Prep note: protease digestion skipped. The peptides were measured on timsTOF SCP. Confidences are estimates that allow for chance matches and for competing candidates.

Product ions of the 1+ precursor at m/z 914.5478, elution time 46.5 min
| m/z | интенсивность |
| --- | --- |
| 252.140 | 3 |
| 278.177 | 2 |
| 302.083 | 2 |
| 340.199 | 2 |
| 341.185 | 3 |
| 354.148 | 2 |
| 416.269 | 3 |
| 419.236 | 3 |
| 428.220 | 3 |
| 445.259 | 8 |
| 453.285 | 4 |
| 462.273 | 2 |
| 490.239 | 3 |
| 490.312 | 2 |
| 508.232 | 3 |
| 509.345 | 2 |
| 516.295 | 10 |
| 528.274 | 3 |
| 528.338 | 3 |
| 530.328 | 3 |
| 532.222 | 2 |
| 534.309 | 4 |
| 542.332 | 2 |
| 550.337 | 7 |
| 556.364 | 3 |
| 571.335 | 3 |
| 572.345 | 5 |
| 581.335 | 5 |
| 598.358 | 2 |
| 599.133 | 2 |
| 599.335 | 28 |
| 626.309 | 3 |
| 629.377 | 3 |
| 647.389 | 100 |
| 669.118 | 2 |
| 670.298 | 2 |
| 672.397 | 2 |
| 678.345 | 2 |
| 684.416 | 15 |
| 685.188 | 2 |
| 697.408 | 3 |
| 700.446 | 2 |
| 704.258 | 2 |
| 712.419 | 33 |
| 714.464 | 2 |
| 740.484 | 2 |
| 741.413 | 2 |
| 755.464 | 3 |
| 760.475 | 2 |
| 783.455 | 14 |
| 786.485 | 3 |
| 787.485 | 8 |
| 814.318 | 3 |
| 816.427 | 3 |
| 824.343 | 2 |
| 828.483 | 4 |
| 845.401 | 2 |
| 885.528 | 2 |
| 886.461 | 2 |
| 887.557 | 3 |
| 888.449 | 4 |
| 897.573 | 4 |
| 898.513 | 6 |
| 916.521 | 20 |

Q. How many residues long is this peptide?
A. Length: 9 residues.

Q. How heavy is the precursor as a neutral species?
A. M = (m/z − 1.00728) × 1 = 913.541 Da.

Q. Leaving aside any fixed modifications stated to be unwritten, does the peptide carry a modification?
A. None.

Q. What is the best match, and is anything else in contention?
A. GPLPPHLAL (confidence 99%)

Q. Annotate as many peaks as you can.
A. 419.236 -> internal PHLA; 445.259 -> internal LPPH; 453.285 -> y4; 462.273 -> b5; 516.295 -> internal PPHLA; 550.337 -> y5; 571.335 -> a6; 599.335 -> b6; 647.389 -> y6; 684.416 -> a7; 712.419 -> b7; 755.464 -> a8; 760.475 -> y7; 783.455 -> b8

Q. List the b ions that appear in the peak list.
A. b5, b6, b7 and b8.